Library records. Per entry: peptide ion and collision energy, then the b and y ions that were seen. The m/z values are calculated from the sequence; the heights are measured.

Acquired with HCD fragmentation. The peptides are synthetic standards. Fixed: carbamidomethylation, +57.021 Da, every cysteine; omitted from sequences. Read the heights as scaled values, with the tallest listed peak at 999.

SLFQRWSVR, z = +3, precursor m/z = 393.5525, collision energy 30
```text
489.767   999 (y_7^2)
416.233   140 (y_6^2)
175.119   90 (y_1)
546.309   70 (y_8^2)
201.123   50 (b_2)
547.299   50 (y_4)
352.204   30 (y_5^2)
361.219   20 (y_3)
```

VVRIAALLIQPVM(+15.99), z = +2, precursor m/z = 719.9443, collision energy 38
```text
362.174   999 (y_3)
166.053   779 (y_1)
836.572   500 (b_8)
1077.714   460 (b_10)
265.122   410 (y_2)
723.488   270 (b_7)
949.656   270 (b_9)
610.404   90 (b_6)
355.245   80 (b_3)
490.233   40 (y_4)
418.789   30 (b_8^2)
468.329   30 (b_4)
539.366   30 (b_5)
199.144   10 (b_2)
1273.835   10 (b_12)
```

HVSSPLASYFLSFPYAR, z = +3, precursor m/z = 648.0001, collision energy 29
```text
740.373   999 (y_6)
506.272   568 (y_4)
853.457   494 (y_7)
653.341   410 (y_5)
1000.525   410 (y_8)
942.468   400 (b_9)
1089.536   273 (b_10)
779.405   252 (b_8)
692.373   158 (b_7)
175.119   137 (y_1)
621.336   126 (b_6)
545.272   116 (b_10^2)
390.206   95 (b_8^2)
346.690   74 (b_7^2)
1163.588   74 (y_9)
237.135   53 (b_2)
471.738   53 (b_9^2)
1250.620   53 (y_10)
253.640   32 (y_4^2)
254.629   32 (b_5^2)
409.219   32 (y_3)
311.171   21 (b_6^2)
411.199   21 (b_4)
645.330   21 (b_12^2)
```

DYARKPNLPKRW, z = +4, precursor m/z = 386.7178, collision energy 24
```text
422.591   999 (y_10^3)
476.946   390 (y_11^3)
586.346   360 (y_4)
455.767   260 (y_7^2)
293.677   120 (y_4^2)
205.097   50 (y_1)
398.912   50 (y_9^3)
304.180   40 (y_7^3)
407.240   40 (y_6^2)
489.293   40 (y_3)
279.098   30 (b_2)
361.198   30 (y_2)
447.258   30 (b_11^3)
519.814   30 (y_8^2)
350.219   20 (y_5^2)
699.430   20 (y_5)
366.195   10 (b_6^2)
813.473   10 (y_6)
```

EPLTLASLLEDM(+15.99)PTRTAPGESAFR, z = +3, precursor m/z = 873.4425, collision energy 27
```text
1033.005   999 (y_19^2)
997.486   851 (y_18^2)
897.428   488 (y_16^2)
1089.547   409 (y_20^2)
718.851   261 (y_13^2)
840.886   250 (y_15^2)
953.970   250 (y_17^2)
1140.070   216 (y_21^2)
763.373   114 (y_7)
776.365   102 (y_14^2)
645.333   91 (y_12^2)
441.234   57 (b_4)
1196.612   57 (y_22^2)
175.119   45 (y_1)
480.257   45 (y_4)
554.318   45 (b_5)
227.103   34 (b_2)
625.356   34 (b_6)
340.187   23 (b_3)
382.190   23 (y_7^2)
834.410   23 (y_8)
546.283   11 (y_10^2)
935.458   11 (y_9)
```

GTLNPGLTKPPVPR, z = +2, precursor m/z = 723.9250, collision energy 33
```text
565.346   999 (y_5)
1061.647   689 (y_10)
531.327   639 (y_10^2)
794.488   290 (y_7)
693.441   150 (y_6)
272.172   130 (y_2)
588.348   130 (y_11^2)
964.594   130 (y_9)
1175.690   90 (y_11)
386.203   70 (b_4)
468.293   70 (y_4)
907.572   70 (y_8)
159.076   60 (b_2)
175.119   60 (y_1)
482.801   40 (y_9^2)
644.890   40 (y_12^2)
653.362   40 (b_7)
754.409   30 (b_8)
454.290   20 (y_8^2)
540.278   20 (b_6)
```

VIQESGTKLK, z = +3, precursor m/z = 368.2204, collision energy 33
```text
147.113   999 (y_1)
633.393   879 (y_6)
260.197   440 (y_2)
546.361   430 (y_5)
762.436   400 (y_7)
388.292   210 (y_3)
317.200   180 (y_6^2)
213.160   170 (b_2)
489.340   170 (y_4)
273.684   120 (y_5^2)
890.494   100 (y_8)
```

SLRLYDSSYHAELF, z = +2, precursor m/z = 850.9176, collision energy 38
```text
1085.526   999 (b_9)
611.796   370 (b_10^2)
748.399   310 (b_6)
922.463   280 (b_8)
647.315   170 (b_11^2)
711.836   150 (b_12^2)
357.224   60 (b_3)
166.086   50 (y_1)
1222.585   50 (b_10)
201.123   40 (b_2)
279.170   40 (y_2)
835.431   40 (b_7)
616.309   30 (y_5)
408.213   20 (y_3)
461.735   10 (b_8^2)
470.309   10 (b_4)
```

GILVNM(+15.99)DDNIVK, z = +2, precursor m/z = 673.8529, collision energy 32
```text
284.197   999 (b_3)
964.440   819 (y_8)
171.113   490 (b_2)
1063.509   350 (y_9)
147.113   260 (y_1)
482.724   220 (y_8^2)
703.362   200 (y_6)
246.181   190 (y_2)
850.398   190 (y_7)
588.335   120 (y_5)
1176.593   120 (y_10)
473.308   110 (y_4)
532.258   90 (y_9^2)
383.265   70 (b_4)
588.800   60 (y_10^2)
359.265   40 (y_3)
425.702   30 (y_7^2)
1101.525   20 (b_10)
644.344   10 (b_6)
988.440   10 (b_9)
```